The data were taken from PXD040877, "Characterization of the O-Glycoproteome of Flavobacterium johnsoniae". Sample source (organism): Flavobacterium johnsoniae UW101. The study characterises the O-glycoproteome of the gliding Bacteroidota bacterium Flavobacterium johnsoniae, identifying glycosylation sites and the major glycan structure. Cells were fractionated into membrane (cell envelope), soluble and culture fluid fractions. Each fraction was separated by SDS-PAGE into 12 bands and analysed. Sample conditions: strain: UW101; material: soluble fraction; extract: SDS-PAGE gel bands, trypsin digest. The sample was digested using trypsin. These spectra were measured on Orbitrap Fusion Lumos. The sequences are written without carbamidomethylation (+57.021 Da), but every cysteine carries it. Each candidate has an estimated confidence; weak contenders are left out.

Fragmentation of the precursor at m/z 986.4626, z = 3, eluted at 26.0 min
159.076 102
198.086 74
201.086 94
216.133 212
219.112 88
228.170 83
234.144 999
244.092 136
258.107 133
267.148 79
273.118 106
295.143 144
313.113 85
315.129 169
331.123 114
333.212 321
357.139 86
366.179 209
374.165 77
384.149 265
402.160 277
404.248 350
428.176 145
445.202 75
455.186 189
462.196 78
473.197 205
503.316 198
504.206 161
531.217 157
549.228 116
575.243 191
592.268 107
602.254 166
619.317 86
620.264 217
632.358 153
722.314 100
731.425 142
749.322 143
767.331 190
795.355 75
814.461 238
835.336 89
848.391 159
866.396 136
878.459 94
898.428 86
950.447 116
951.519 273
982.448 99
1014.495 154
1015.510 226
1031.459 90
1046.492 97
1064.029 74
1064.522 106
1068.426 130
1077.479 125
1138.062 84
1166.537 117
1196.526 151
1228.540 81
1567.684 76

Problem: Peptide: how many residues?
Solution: 29 residues long.

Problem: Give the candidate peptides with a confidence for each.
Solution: ASGGEAFFVKGDSSSASDNKHM[Oxidation]VEVAVSK (confident, 99%)

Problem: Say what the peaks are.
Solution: 159.08 -> b2, 198.09 -> b3-H2O, 201.09 -> internal EA, 216.13 -> y2-H2O, 219.11 -> internal AF, 228.17 -> internal VK, 234.14 -> y2, 244.09 -> internal GGE, 258.11 -> internal GEA, 267.15 -> internal FF-CO, 273.12 -> b4, 295.14 -> internal FF, 315.13 -> internal GGEA, 331.12 -> internal SGGE, 333.21 -> y3, 366.18 -> internal AFF, 374.17 -> a5, 384.15 -> b5-H2O, 402.16 -> b5, 404.25 -> y4, 445.20 -> a6, 455.19 -> b6-H2O, 473.20 -> b6, 503.32 -> y5, 592.27 -> a7, 602.25 -> b7-H2O, 620.26 -> b7, 632.36 -> y6, 731.43 -> y7, 749.32 -> b8-H2O, 767.33 -> b8, 814.46 -> y8-CH4SO, 848.39 -> b9-H2O, 866.40 -> b9, 878.46 -> y8, 950.45 -> y19-CH4SO++, 951.52 -> y9-CH4SO, 982.45 -> y19++, 1014.50 -> y20-CH4SO++, 1015.51 -> y9, 1031.46 -> b21-H2O++, 1046.49 -> y20++, 1166.54 -> b12, 1567.68 -> b17-H2O

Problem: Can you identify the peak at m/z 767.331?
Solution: For m/z 767.331, the assignment is b8: the first 8 residues (ASGGEAFF), charge 1+.